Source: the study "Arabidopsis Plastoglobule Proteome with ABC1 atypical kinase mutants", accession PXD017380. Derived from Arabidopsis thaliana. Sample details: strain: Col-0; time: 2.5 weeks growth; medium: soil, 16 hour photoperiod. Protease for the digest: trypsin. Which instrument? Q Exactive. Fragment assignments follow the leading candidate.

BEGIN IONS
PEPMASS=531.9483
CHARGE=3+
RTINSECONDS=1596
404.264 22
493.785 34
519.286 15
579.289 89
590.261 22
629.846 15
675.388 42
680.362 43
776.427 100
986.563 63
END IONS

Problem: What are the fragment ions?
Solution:
776.427: y7
986.563: y9
680.362: y13^2
675.388: y6
493.785: y9^2
404.264: y3
590.261: b6-H2O
629.846: y12^2
519.286: y4

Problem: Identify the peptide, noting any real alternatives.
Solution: YATGTNPLTGVDTRK
Confidence: 99%
Not ruled out: -